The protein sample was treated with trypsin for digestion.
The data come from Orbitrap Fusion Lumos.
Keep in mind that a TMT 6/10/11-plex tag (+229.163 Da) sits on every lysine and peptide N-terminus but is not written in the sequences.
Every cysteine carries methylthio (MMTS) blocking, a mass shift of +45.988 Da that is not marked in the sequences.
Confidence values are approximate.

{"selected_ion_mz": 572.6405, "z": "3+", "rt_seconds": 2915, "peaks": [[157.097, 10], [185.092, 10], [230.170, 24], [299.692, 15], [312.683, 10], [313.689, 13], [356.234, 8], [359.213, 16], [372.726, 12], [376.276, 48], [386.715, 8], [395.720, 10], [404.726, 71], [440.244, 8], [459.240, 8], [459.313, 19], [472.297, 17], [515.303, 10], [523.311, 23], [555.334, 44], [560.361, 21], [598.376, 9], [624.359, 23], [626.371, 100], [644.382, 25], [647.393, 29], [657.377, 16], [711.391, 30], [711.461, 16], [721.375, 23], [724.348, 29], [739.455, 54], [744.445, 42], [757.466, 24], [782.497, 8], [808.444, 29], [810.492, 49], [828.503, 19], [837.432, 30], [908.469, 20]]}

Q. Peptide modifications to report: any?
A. Yes, the peptide has phosphorylation on T3 and oxidation on M10.

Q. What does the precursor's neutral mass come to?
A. 1714.900 Da, i.e. (m/z − 1.00728) × 3.

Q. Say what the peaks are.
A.
ion	m/z
y(1)	376.276
y(2)	523.311
y(3)	624.359
y(3)++	312.683
y(4)	711.391
y(5)	808.444
y(5)++	404.726
y(6)++	440.244
b(1)	359.213
b(2)	472.297
b(4)	724.348
b(5)	837.432
b(6)	908.469
y(2)-CH4SO	459.313
y(3)-CH4SO	560.361
y(4)-CH4SO	647.393
y(5)-CH4SO	744.445
y(5)-CH4SO++	372.726
y(5)-H2O++	395.720
b(3)-H3PO4	555.334
b(4)-H3PO4	626.371
b(5)-H3PO4	739.455
b(6)-H3PO4	810.492
PS-CO internal	157.097
PS internal	185.092
cleaved tag	230.170

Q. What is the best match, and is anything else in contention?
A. EIT[Phospho]ALAPSTM[Oxidation]K [0.99]